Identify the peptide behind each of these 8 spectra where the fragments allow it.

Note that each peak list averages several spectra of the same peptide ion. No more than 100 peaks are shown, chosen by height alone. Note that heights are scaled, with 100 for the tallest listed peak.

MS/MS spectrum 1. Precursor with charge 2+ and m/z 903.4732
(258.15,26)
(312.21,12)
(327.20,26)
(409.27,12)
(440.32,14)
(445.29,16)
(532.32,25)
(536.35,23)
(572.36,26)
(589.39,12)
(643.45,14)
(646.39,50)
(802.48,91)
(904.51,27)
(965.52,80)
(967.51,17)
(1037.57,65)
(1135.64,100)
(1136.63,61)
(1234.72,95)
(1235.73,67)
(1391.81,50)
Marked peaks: y5 = 532.32, y6 +N = 646.39, y8 +GV = 802.48, y9 +Y = 965.52, y11 +VA = 1135.64, y12 +V = 1234.72, b7 = 572.36, y2-NH3 = 258.15, a6 = 445.29, a8 = 643.45, y11 isotope = 1136.63, y12 isotope = 1235.73
Suggested sequence: AGSSIGVVVAYGVNDAAQK, probability 90%
Modified residues: none; Elemental formula: C78H128N22O27; Explained intensity: 72%; Order taken from the database: A1-V7, V9-A10, G12-V13, D15-K19

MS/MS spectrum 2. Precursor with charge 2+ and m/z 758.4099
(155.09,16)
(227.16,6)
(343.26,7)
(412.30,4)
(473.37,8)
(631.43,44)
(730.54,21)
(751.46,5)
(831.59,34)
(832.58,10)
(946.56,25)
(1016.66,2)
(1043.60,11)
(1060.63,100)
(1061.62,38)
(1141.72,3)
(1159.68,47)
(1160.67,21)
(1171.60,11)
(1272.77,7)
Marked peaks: y5 = 473.37, y7 +GT = 631.43, y8 +V = 730.54, y9 +T = 831.59, y10 +D = 946.56, y11 +N = 1060.63, y12 +V = 1159.68, y13 +L = 1272.77, b11 = 1043.60, y4-NH3 = 343.26, y12-H2O = 1141.72, b2-H2O = 155.09, b3-NH3 = 227.16, y9 isotope = 832.58, y11 isotope = 1061.62, y12 isotope = 1160.67
Suggested sequence: ATALVNDTVGTLAGGR, probability 99%
Modified residues: none; Elemental formula: C63H110N20O23; Explained intensity: 95%; Order taken from the database: A1-A3, G10-T11, L12-R16

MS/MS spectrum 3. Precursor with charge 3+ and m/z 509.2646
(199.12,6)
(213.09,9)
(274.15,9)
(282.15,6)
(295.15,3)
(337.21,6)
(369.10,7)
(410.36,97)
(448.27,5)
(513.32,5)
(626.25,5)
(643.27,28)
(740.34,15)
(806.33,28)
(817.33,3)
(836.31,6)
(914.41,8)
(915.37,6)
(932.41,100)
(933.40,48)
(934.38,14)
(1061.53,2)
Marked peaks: y2 +VR = 274.15, y9 = 932.41, y12^3 +PAK = 410.36, y5-H2O = 513.32, y9-H2O = 914.41, b5-H2O = 448.27, a2 = 199.12, y9 isotope = 933.40
Suggested sequence: EPAPAKPGSC(+57.02)GTVVR, probability 60%

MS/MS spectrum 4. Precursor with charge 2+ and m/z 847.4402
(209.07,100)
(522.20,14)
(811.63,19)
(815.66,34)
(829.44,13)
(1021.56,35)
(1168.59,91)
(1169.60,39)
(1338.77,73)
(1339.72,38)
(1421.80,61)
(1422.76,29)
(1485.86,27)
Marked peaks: y4 = 522.20, y9 = 1021.56, y10 +F = 1168.59, y12 +GI = 1338.77, y13 +M(+15.99) = 1485.86, y14^2 +H = 811.63, b2 +AH = 209.07, y10 isotope = 1169.60, y12 isotope = 1339.72
Suggested sequence: AHM(+15.99)GIFTELGVLYAR, probability 90%
Modified residues: oxidation on M3; Elemental formula: C77H120N20O21S; Explained intensity: 76%; Order taken from the database: G4-I5, T7-V11, L12-R15

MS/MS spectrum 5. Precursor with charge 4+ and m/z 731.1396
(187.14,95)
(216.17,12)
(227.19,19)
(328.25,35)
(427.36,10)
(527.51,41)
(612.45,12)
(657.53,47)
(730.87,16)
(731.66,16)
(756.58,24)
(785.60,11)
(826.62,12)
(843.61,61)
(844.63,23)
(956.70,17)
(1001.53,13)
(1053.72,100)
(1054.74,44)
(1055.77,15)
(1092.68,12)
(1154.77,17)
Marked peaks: y6 = 657.53, y7 +V = 756.58, y8 +S = 843.61, y9 +L = 956.70, y10 +P = 1053.72, y10^2 = 527.51, y11 +T = 1154.77, b3 +DVI = 328.25, y2-NH3 = 227.19, y8-NH3 = 826.62, a2 = 187.14, y8 isotope = 844.63, y10 isotope = 1054.74
Suggested sequence: DVILEGLSTVSSHDQWTPLSVSGLRPK, probability 90%
Modified residues: none; Elemental formula: C129H209N35O42; Explained intensity: 82%; Order taken from the database: D1-I3, L4-W16, S22-K27

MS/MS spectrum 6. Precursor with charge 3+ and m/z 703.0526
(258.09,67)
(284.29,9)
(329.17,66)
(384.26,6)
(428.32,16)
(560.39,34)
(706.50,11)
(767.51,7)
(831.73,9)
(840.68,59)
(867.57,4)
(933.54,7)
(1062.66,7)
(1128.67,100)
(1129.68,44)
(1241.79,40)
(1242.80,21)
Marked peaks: y4 = 560.39, y10 = 1128.67, y11 +L = 1241.79, y15^2 = 840.68, b3 +AGE = 258.09, b4 +A = 329.17, b5 +V = 428.32, y15-H2O^2 = 831.73, y10 isotope = 1129.68, y11 isotope = 1242.80
Suggested sequence: AGEAVPVELLN(+0.98)GIGLLHFEK, probability 90%
Modified residues: deamidation on N11; Elemental formula: C97H155N23O29; Explained intensity: 90%; Order taken from the database: A1-E3, P6-L9, N11-L16, H17-K20

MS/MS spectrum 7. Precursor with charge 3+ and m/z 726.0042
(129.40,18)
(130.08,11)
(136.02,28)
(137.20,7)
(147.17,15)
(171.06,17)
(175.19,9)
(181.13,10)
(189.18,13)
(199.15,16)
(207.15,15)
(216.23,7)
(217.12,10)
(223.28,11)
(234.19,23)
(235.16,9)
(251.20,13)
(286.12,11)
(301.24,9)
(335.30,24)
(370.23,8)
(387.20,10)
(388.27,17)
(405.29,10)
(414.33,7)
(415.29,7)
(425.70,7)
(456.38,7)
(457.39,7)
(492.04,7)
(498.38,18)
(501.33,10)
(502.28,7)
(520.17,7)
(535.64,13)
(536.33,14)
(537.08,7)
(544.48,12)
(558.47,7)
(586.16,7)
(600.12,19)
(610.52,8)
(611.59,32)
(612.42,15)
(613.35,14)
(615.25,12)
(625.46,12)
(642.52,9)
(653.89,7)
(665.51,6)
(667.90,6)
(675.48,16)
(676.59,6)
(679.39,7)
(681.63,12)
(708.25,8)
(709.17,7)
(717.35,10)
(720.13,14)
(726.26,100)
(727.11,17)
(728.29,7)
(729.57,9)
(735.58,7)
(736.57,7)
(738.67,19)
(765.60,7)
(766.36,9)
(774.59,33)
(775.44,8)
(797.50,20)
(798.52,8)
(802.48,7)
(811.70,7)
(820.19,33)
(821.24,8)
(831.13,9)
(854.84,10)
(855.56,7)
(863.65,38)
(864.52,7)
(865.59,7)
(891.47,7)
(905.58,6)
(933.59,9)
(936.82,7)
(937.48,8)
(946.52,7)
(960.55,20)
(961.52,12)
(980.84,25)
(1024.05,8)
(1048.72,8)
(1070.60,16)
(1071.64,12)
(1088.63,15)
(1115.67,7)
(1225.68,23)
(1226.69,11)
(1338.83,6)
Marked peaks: y1 +K = 147.17, y2 +S = 234.19, y3 +T = 335.30, y4 +Y = 498.38, y5 +I = 611.59, y7 +AD = 797.50, y8 +Y = 960.55, y9 +Q = 1088.63, y10 +H = 1225.68, y11 +I = 1338.83, y12^2 +H = 738.67, y13^2 +Y = 820.19, y14^2 +S = 863.65, y16^2 +SF = 980.84, y17^2 +S = 1024.05, b2 +ES = 217.12, y2-H2O = 216.23, y12-H2O^2 = 729.57, b2-H2O = 199.15, b14-H2O^2 = 831.13, a2 = 189.18, y9-H2O or b9-H2O = 1070.60, parent-H2O^3 = 720.13, imm Y = 136.02, y5 isotope = 612.42, y7 isotope = 798.52, y8 isotope = 961.52, y10 isotope = 1226.69
Suggested sequence: ESSFSYHIHQYADIYTSK, probability 99%
Modified residues: none; Elemental formula: C99H138N24O32; Explained intensity: 38%; Order taken from the database: S3-F4, A12-D13

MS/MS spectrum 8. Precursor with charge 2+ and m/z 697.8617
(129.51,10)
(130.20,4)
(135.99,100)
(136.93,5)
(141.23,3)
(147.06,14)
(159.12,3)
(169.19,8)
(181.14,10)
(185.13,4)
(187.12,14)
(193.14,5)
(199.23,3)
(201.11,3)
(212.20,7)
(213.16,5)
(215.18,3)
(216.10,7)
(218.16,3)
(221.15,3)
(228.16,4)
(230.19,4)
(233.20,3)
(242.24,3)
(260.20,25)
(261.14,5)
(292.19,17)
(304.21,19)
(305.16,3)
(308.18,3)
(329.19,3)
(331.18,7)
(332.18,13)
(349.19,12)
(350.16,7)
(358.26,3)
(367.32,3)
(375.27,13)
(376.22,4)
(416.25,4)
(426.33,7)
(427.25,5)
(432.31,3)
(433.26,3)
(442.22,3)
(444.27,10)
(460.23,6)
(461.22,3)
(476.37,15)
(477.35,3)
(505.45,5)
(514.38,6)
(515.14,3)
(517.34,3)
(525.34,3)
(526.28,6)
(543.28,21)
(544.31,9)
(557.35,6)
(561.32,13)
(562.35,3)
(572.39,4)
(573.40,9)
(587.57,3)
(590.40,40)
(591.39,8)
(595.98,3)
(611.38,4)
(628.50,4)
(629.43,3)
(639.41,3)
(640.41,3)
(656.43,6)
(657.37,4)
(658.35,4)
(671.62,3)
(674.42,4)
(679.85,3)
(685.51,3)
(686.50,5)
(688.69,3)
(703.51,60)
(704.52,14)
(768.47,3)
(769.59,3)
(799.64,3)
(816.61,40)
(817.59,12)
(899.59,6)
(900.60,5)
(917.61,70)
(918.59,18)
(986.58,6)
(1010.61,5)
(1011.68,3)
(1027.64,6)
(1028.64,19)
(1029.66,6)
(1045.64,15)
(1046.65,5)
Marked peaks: y1 +K = 147.06, y2 +L = 260.20, y3 +D = 375.27, y4 +T = 476.37, y5 +N = 590.40, y6 +L = 703.51, y7 +L = 816.61, y8 +T = 917.61, y9 +Q = 1045.64, b2 +EG = 187.12, y2-H2O = 242.24, y3-NH3 = 358.26, y5-H2O = 572.39, y5-NH3 = 573.40, y6-H2O = 685.51, y8-H2O = 899.59, y9-H2O = 1027.64, y9-NH3 = 1028.64, b2-H2O = 169.19, b3-H2O = 332.18, b4-H2O = 460.23, b5-H2O = 561.32, b6-H2O = 674.42, a2 = 159.12, imm Y = 135.99, y3 isotope = 376.22, y4 isotope = 477.35, y5 isotope = 591.39, y6 isotope = 704.52, y7 isotope = 817.59, y8 isotope = 918.59, y9-NH3 isotope = 1029.66, y9 isotope = 1046.65
Suggested sequence: EGYQTLLNTDLK, probability 99%
Modified residues: none; Elemental formula: C61H99N15O22; Explained intensity: 62%; Order taken from the database: E1-G2

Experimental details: organism=Zea mays. Method used for fragmentation: HCD. Fragment masses are of low resolution, good to about 0.5 m/z.